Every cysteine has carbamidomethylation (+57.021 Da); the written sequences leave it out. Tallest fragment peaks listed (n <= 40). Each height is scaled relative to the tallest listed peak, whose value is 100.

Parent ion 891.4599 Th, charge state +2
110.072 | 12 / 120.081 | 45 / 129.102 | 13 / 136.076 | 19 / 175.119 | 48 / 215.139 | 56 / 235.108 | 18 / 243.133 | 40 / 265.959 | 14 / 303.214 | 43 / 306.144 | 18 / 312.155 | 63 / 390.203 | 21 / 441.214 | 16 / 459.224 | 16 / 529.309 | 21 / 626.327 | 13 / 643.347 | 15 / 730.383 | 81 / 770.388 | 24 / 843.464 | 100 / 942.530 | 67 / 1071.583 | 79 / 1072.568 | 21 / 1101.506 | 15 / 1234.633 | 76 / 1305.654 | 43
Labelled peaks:
843.464: y7
730.383: y6
1071.583: y9
1234.633: y10
942.530: y8
312.155: b3-H2O
215.139: a2
175.119: y1
120.081: immonium F
1305.654: y11
303.214: y2
243.133: b2
770.388: y13^2
529.309: y4
136.076: immonium Y
235.108: internal SF
306.144: internal SFA
459.224: b4-H2O
643.347: y5
626.327: y5-NH3
Top hit: EISFAYEVLSNPEKR [almost certain, 99%]
Mods: none | Backbone bonds with an ion: 11 of 14 | Source protein: DnaJ homolog subfamily A member 2 (DNAJA2, O60884) | Protein positions: 49-63 | Taxon: Homo sapiens | Measured neutral mass: 1780.905 Da

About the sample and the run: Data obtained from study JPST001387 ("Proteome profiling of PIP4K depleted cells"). Sample: Homo sapiens. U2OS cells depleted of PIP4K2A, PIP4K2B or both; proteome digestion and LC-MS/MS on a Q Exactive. The sample: strain: U2OS; material: cells. Enzyme: trypsin. The experiment used Q Exactive as its mass spectrometer.